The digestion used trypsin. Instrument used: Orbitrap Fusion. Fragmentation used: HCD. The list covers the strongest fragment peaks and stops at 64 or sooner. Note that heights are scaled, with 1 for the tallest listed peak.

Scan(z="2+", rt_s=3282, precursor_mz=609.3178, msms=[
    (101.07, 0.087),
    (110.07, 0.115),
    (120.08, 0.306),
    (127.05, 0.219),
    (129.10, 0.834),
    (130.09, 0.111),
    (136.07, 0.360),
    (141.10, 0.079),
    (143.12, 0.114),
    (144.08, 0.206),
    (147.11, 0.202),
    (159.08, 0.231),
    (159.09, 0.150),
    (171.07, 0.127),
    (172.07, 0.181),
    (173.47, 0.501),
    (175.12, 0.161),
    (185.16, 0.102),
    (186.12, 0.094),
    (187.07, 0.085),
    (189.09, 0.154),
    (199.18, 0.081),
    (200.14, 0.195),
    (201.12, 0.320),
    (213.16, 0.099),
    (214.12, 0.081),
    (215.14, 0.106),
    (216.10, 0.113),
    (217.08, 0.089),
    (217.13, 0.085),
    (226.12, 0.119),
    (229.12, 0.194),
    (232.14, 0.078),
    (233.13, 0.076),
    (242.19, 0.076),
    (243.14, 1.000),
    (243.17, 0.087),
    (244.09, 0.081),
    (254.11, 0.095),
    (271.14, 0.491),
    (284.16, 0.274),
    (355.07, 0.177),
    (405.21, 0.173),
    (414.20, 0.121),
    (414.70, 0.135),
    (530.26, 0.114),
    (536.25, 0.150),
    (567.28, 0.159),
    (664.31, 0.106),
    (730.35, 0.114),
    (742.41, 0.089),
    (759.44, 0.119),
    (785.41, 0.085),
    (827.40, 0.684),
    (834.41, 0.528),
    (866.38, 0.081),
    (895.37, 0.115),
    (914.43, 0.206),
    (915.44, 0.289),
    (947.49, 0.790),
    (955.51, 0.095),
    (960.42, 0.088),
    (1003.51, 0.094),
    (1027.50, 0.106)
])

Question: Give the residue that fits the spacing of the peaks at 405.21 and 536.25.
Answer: Here the gap is 131.04, a match for methionine (M) with its residue mass of 131.04.

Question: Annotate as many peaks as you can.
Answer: 147.11 (y1+ +K), 405.21 (y4+ +GSN), 536.25 (y5+ +M), 664.31 (y6+ +Q), 834.41 (y8+ +GL), 947.49 (y9+ +I), 172.07 (b1+ +[+57.0215]-N), 271.14 (b2+ +V), 129.10 (y1-H2O+), 130.09 (y1-NH3+), 254.11 (b2-NH3+), 144.08 (a1+), 243.14 (a2+), 101.07 (imm(Q))

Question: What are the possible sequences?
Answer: [+57.0215]-NVIGLQMGSNK, probability 0.85; or another sequence or form, probability 0.15

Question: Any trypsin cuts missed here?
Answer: No.

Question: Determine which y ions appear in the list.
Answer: y1, y4, y5, y6, y8 and y9.